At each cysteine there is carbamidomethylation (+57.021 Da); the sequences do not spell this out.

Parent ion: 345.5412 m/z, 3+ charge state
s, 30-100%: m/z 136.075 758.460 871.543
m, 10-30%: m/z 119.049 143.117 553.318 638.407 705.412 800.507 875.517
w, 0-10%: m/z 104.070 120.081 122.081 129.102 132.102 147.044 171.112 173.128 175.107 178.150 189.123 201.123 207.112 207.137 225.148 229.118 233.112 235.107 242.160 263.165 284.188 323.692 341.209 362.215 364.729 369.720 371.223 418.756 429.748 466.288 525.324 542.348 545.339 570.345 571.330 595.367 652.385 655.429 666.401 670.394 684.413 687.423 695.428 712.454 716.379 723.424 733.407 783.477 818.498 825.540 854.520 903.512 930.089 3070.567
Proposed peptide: YAVRRSLGL
Match probability: 0.99
Modifications: none
Elemental formula: C46H79N15O12
Precursor error: -1.4 ppm
Share of listed intensity explained: 54%
From protein: Ankyrin repeat and SOCS box protein 8 (ASB8, Q9H765)
Assignments: 132.102 y1, 136.075 Imm-Y, 171.112 y2-H2O, 173.128 int(SL-CO), 189.123 y2, 201.123 int(SL), 207.112 a2, 235.107 b2, 323.692 b5²⁺, 545.339 y5, 684.413 y6-NH3, 705.412 a6, 716.379 b6-NH3, 733.407 b6, 783.477 y7-NH3, 800.507 y7, 854.520 y8-NH3, 871.543 y8, 875.517 a8, 903.512 b8

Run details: PMA-differentiated THP-1 cells infected with BCG-GFP; lysis, immunoprecipitation with W6/32 (HLA class I), acid elution, RP-HPLC cleanup into two pooled fractions (odd/even); nanoLC-MS/MS on Orbitrap Fusion Lumos, HCD, searched with no enzyme specificity. No protease was added before measurement. Data were collected on Orbitrap Fusion Lumos.